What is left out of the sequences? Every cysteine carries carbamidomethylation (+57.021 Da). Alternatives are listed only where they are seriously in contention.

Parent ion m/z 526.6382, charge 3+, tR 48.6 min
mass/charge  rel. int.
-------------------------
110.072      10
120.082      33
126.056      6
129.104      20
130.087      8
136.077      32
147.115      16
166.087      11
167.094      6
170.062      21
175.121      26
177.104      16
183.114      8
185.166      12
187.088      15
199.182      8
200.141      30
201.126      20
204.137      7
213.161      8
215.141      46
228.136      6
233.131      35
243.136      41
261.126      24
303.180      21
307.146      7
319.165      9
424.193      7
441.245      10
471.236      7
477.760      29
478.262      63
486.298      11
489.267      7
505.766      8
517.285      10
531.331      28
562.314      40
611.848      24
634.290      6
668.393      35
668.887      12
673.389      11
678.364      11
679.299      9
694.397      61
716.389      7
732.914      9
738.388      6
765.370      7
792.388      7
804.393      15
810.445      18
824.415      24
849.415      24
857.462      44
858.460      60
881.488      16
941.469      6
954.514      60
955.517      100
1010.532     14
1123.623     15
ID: LELVLEAHRPICK
Probability correct: 0.99
Calculated mass: 1576.8759 Da; Mass error: +10.7 ppm; Bond coverage: 11 of 12; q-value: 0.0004; Observed mass: 1576.893 Da
Annotated peaks: 110.07 [immonium H]; 129.10 [y1-H2O]; 130.09 [y1-NH3]; 147.12 [y1]; 215.14 [a2]; 243.14 [b2]; 307.15 [y2]; 441.25 [y7++]; 505.77 [y8++]; 517.29 [y4]; 562.31 [y9++]; 611.85 [y10++]; 668.39 [y11++]; 673.39 [y5]; 716.39 [b12++]; 732.91 [y12++]; 810.45 [y6]; 881.49 [y7]; 1010.53 [y8]; 1123.62 [y9]

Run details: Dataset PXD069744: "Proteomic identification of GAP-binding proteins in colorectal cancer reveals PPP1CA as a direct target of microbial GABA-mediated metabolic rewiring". Source species: Homo sapiens. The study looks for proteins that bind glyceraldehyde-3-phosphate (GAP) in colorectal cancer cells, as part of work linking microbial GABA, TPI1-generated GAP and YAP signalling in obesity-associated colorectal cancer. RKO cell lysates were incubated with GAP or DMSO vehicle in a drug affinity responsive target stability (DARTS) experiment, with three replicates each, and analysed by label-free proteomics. Conditions of this sample: strain: RKO; material: cell lysate; health: colorectal cancer; treatment: vehicle (DMSO). Digestion protease: trypsin. Instrument: Orbitrap Fusion Lumos, HCD.